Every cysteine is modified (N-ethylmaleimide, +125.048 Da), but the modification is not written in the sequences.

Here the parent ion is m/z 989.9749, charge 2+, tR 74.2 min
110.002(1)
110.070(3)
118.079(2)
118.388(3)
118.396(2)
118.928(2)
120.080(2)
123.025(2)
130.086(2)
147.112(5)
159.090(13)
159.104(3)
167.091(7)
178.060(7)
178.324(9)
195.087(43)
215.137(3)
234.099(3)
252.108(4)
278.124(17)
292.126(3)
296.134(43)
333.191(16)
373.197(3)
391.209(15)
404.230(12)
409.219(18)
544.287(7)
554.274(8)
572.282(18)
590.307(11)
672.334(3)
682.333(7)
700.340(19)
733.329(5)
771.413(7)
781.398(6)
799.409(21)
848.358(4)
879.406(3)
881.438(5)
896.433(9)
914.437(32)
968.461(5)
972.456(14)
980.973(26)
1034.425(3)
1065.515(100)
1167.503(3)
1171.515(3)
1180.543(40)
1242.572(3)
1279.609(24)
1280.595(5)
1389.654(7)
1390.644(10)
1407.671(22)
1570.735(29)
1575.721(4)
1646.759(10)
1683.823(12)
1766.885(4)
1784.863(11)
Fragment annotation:
| m/z | ion |
|---|---|
| 147.112 | y_1 +K |
| 333.191 | y_2 +W |
| 404.230 | y_3 +A |
| 590.307 | y_4 +W |
| 881.438 | y_7 +GSF |
| 968.461 | y_8 +S |
| 1065.515 | y_9 +P |
| 1180.543 | y_10 +D |
| 1279.609 | y_11 +V |
| 1407.671 | y_12 +Q |
| 1570.735 | y_13 +Y |
| 1683.823 | y_14 +L |
| 1784.863 | y_15 +T |
| 195.087 | b_2 +GH |
| 296.134 | b_3 +T |
| 409.219 | b_4 +L |
| 572.282 | b_5 +Y |
| 700.340 | b_6 +Q |
| 799.409 | b_7 +V |
| 914.437 | b_8 +D |
| 1242.572 | b_12 |
| 1389.654 | b_13 +F |
| 1575.721 | b_14 +W |
| 1646.759 | b_15 +A |
| 130.086 | y_1-NH3 |
| 1390.644 | y_12-NH3 |
| 278.124 | b_3-H2O |
| 391.209 | b_4-H2O |
| 554.274 | b_5-H2O |
| 682.333 | b_6-H2O |
| 781.398 | b_7-H2O |
| 896.433 | b_8-H2O |
| 167.091 | a_2 |
| 544.287 | a_5 |
| 771.413 | a_7 |
| 980.973 | precursor-H2O 2+ |
| 215.137 | int TL |
| 110.070 | H immonium |
| 120.080 | F immonium |
| 159.090 | W immonium |
Proposed peptide: GHTLYQVDPSGSFWAWK - 99%
Modifications: none | Formula: C94H127N23O25 | Theoretical neutral mass: 1977.9373 Da | Precursor mass error: -1.1 ppm | Matched intensity: 88%

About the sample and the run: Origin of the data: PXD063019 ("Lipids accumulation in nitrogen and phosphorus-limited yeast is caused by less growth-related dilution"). Species in the dataset: Yarrowia lipolytica and Rhodotorula toruloides. Recorded for this sample: strain: IFO0880; material: cells; method: label-free data-dependent acquisition, Orbitrap Fusion Lumos. enzyme=trypsin. Note that fragmentation was by HCD.